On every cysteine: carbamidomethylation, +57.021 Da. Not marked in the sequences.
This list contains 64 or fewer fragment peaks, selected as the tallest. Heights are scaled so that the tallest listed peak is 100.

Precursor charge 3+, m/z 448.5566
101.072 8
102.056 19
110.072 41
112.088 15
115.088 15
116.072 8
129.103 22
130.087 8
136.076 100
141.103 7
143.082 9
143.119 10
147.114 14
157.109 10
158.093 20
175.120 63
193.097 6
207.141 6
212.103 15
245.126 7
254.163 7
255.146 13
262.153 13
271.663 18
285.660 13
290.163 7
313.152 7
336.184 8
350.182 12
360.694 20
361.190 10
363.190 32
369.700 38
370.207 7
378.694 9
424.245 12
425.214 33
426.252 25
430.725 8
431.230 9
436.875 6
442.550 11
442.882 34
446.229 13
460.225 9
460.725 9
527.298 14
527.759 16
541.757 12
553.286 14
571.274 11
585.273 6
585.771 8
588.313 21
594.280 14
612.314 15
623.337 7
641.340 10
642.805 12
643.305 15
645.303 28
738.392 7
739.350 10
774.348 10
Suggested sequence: RRQEEGYYSR
Probability: 99%
Close rivals: none in contention
Modified residues: none
Calculated monoisotopic mass: 1342.6378 Da
Error: +7.6 ppm
Cleavages seen: 8 of 9
Protein match: Afadin (AFDN, P55196)
Protein's organism: Homo sapiens
Labelled peaks: imm(Q) at 101.072, imm(E) at 102.056, imm(R-NH3) at 112.088, imm(Y) at 136.076, b2++ at 157.109, y1-NH3 at 158.093, y1 at 175.120, y2-NH3 at 245.126, y2 at 262.153, b4++ at 285.660, b5++ at 350.182, b6++ at 378.694, b3-NH3 at 424.245, y3 at 425.214, precursor-H2O+++ at 442.550, precursor-NH3+++ at 442.882, b7++ at 460.225, b7++ isotope at 460.725, b8++ at 541.757, b4-NH3 at 553.286, b9++ at 585.273, y9-NH3++ at 585.771, y9++ at 594.280, y5 at 645.303, b6-NH3 at 739.350, y6 at 774.348

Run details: The biological material was derived from Homo sapiens. Digestion was done with trypsin. Peptide fragmentation: HCD.